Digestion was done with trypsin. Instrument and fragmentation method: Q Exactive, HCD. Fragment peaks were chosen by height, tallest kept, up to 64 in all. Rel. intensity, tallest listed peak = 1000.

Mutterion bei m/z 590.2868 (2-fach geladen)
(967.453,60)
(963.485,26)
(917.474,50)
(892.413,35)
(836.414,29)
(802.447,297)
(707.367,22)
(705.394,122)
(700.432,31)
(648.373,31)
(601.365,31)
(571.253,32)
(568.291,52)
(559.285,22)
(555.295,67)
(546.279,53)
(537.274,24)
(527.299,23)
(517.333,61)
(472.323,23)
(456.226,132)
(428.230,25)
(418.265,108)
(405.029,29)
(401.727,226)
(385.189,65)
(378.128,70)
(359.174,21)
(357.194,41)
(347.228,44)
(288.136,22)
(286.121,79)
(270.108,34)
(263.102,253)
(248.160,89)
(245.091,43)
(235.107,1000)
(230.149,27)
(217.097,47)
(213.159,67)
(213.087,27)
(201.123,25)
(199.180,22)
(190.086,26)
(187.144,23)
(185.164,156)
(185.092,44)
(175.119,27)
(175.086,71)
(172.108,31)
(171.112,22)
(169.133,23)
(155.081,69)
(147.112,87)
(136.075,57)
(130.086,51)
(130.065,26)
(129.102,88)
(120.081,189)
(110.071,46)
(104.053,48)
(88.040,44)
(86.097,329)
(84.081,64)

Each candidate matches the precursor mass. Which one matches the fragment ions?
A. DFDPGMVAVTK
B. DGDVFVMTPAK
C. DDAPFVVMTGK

Best fit: A

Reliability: 99%
Assigned peaks:
m/z 84.081: imm(K-NH3)
m/z 88.040: a1
m/z 104.053: imm(M)
m/z 120.081: imm(F)
m/z 129.102: y1-H2O
m/z 130.086: y1-NH3
m/z 147.112: y1
m/z 155.081: int. PG
m/z 171.112: int. VA
m/z 185.092: int. DP-CO
m/z 201.123: int. VT
m/z 213.087: int. DP
m/z 230.149: y2-H2O
m/z 235.107: a2
m/z 245.091: b2-H2O
m/z 248.160: y2
m/z 263.102: b2
m/z 270.108: int. DPG
m/z 286.121: int. PGM
m/z 288.136: int. GMV
m/z 347.228: y3
m/z 359.174: int. GMVA
m/z 378.128: b3
m/z 385.189: int. PGMV
m/z 401.727: y8^2+
m/z 418.265: y4
m/z 456.226: int. PGMVA
m/z 517.333: y5
m/z 555.295: int. PGMVAV
m/z 648.373: y6
m/z 705.394: y7
m/z 802.447: y8
m/z 917.474: y9